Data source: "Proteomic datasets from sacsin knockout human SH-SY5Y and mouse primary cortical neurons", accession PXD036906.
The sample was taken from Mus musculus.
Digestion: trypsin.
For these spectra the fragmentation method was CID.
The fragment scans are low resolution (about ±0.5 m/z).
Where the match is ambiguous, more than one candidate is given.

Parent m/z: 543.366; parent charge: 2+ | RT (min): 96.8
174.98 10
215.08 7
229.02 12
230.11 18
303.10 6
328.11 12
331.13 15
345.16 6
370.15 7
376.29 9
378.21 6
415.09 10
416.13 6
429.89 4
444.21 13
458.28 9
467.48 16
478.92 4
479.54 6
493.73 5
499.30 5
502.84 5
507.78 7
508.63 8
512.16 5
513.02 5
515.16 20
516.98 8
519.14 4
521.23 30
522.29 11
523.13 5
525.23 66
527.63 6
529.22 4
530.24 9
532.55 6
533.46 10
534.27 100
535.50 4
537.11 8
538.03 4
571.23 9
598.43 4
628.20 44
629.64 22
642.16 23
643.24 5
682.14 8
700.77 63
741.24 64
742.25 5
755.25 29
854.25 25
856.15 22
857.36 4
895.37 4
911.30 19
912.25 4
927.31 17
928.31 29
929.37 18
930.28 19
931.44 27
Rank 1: [TMT6plex]-TIALLIGR 0.95
PTMs: a TMT 6/10/11-plex tag on the N-terminus
Chemical formula: C47[13C]4H93N12[15N]O12
Calculated mass: 1084.7171 Da
Intensity explained: 42%
Bond coverage: 7 of 7
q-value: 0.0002
Residues the ladder does not order: none
Matched peaks: 174.98 -> y1; 345.16 -> y3; 458.28 -> y4; 571.23 -> y5; 642.16 -> y6; 755.25 -> y7; 378.21 -> y7(2+); 331.13 -> b1; 444.21 -> b2; 515.16 -> b3; 628.20 -> b4; 741.24 -> b5; 854.25 -> b6; 911.30 -> b7; 303.10 -> a1; 534.27 -> p-H2O(2+); 643.24 -> y6 13C; 742.25 -> b5 13C; 912.25 -> b7 13C